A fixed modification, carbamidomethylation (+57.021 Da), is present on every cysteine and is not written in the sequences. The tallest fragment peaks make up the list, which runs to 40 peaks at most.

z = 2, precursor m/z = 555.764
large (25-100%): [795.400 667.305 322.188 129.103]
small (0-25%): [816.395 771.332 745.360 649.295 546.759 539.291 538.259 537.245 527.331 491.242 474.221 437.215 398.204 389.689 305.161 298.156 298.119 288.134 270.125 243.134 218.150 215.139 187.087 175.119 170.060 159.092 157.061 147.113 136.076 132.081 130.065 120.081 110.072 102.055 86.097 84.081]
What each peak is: 175.119 = y1 +R, 322.188 = y2 +F, 437.215 = y3 +D, 538.259 = y4 +T, 667.305 = y5 +E, 795.400 = y6 +K, 398.204 = y6^2, 491.242 = y7^2 +W, 305.161 = y2-17, 649.295 = y5-18, 389.689 = y6-17^2, 298.119 = b2-18, 771.332 = b6-18, 102.055 = a1, 288.134 = a2, 546.759 = p-18^2, 474.221 = internal KETD, 84.081 = imm(K-17), 120.081 = imm(F), 159.092 = imm(W)
Suggested sequence: EWKETDFR
Reliability: firm, 99%
PTMs: none
Elemental formula: C50H71N13O16
Theoretical neutral mass: 1109.5142 Da
Bond coverage: 7 of 7
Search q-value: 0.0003
Protein: plastoquinol--plastocyanin reductase (PETC, D7FL45)
Residues: 210-217
Observed mass: 1109.513 Da
Order not fixed by the main ion series: none

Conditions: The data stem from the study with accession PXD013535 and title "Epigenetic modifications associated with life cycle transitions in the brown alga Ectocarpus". Sampled organism(s): Ectocarpus siliculosus. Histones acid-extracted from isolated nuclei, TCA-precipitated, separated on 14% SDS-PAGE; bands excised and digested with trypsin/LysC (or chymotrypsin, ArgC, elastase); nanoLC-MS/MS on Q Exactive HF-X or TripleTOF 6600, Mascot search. Sample details: strain: Ec32; material: histones from isolated nuclei; extract: acid-extracted histones, SDS-PAGE gel band, protease digest. Protein cleavage by trypsin. Fragment spectra were generated by HCD and measured on Q Exactive HF-X.